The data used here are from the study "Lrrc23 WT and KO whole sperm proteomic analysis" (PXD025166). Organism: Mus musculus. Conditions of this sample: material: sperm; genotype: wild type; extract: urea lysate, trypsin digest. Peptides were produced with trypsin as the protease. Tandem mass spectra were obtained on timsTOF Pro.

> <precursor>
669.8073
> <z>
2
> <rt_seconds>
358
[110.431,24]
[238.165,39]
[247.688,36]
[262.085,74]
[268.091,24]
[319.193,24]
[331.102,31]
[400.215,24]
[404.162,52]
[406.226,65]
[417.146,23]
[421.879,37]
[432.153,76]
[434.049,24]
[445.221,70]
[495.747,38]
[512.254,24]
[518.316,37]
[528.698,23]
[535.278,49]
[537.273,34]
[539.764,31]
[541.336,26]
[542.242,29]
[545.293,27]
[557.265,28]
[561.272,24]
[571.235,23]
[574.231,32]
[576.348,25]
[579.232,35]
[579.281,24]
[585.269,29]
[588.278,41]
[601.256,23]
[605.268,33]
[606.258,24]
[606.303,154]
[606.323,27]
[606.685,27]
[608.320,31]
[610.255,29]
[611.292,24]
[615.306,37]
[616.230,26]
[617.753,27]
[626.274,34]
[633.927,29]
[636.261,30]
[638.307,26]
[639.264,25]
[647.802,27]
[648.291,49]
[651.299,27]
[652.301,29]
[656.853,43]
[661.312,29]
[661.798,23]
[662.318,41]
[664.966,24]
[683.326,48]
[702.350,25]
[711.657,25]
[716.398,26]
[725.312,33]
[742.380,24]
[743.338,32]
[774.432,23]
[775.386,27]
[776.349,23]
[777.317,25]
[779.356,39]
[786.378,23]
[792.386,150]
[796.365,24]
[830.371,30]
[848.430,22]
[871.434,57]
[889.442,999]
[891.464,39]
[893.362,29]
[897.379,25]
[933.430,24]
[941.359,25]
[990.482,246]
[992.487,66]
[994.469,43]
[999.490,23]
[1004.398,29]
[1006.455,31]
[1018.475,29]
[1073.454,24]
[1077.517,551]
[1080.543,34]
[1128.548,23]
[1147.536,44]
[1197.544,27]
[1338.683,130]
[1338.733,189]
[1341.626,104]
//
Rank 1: TC[+57.0215]STPWAESATK
Assignment confidence: fairly high
PTMs: carbamidomethylation on C2 | Formula: C56H87N15O21S | Error: +5.9 ppm | Precursor neutral mass: 1337.600 Da | Cleavage: one end was not made by the enzyme
Annotated peaks:
262.085  b2
319.193  y3
331.102  b3-18
406.226  y4
432.153  b4-18
445.221  y8^2
495.747  y9^2
535.278  y5
606.303  y6
792.386  y7
871.434  y8-18
889.442  y8
990.482  y9
1077.517  y10